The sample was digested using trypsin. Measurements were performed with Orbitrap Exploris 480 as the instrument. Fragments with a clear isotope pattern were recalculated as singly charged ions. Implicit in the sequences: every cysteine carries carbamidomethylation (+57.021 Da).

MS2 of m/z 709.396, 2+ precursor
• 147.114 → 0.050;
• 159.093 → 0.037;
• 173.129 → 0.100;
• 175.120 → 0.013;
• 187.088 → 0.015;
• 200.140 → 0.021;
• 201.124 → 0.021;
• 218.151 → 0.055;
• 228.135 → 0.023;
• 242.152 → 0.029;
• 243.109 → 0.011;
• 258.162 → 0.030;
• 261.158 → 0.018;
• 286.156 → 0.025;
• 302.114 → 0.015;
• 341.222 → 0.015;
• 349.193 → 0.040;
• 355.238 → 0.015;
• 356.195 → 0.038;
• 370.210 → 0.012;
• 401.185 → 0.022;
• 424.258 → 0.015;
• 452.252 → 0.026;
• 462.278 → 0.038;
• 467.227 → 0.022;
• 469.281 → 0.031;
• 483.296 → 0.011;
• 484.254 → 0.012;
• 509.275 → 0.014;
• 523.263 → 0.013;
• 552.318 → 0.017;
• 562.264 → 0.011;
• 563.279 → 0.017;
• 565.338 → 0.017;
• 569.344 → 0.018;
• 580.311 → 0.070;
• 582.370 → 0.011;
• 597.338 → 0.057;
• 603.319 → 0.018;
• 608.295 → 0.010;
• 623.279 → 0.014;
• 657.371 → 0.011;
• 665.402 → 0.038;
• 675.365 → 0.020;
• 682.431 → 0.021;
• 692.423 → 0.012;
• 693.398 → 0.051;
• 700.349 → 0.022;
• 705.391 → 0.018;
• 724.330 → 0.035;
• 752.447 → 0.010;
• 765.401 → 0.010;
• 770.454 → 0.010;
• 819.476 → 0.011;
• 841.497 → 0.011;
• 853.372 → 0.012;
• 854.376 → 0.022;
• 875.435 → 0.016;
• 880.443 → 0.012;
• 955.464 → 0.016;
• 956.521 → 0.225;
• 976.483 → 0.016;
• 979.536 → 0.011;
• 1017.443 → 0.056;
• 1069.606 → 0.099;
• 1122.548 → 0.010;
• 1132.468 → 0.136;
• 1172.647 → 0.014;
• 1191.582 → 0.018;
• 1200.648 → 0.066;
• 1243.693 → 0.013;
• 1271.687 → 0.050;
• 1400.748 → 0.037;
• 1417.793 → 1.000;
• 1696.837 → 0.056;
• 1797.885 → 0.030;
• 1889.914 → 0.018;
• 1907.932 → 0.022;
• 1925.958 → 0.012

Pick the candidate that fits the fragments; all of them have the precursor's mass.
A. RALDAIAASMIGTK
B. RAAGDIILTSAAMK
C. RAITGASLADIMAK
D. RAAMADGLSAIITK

RAITGASLADIMAK, choice C. Matches (b and y ions) = 2 for A, 4 for B, 11 for C and 2 for D.

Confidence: 99%
Matched peaks: 147.114 [y1], 200.140 [y2-H2O], 201.124 [y2-NH3], 218.151 [y2], 349.193 [y3], 462.278 [y4], 657.371 [b7], 752.447 [b8-H2O], 770.454 [b8], 841.497 [b9], 956.521 [b10], 1069.606 [b11], 1172.647 [y12-H2O], 1200.648 [b12], 1243.693 [a13], 1271.687 [b13], 1417.793 [prec]